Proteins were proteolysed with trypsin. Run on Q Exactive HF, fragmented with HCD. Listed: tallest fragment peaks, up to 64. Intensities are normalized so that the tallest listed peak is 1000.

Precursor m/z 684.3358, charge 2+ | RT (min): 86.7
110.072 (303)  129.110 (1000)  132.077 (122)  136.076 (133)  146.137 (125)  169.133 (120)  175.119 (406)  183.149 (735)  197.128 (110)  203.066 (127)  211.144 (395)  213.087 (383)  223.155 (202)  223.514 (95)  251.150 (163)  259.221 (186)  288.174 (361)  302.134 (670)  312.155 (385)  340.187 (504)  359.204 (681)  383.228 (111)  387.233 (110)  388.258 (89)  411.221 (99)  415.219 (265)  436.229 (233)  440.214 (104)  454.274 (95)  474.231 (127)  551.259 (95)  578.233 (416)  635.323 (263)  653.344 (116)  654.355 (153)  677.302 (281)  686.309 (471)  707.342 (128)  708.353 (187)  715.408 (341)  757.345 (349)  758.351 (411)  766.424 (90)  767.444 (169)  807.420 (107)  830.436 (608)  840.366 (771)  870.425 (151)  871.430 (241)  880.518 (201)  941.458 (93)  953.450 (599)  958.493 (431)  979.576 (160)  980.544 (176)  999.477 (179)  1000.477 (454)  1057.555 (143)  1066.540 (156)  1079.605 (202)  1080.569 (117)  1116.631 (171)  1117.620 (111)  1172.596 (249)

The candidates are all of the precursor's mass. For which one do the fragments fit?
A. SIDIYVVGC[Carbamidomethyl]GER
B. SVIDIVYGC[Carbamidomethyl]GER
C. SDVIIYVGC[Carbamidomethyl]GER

SDVIIYVGC[Carbamidomethyl]GER, candidate C. Matched b and y ions per candidate: 3 for A, 5 for B and 9 for C.

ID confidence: near certain, 99%
Assigned peaks: 175.119 -> y1+ | 578.233 -> y5+ | 677.302 -> y6+ | 840.366 -> y7+ | 953.450 -> y8+ | 1066.540 -> y9+ | 203.066 -> b2+ | 302.134 -> b3+ | 415.219 -> b4+ | 136.076 -> Y immonium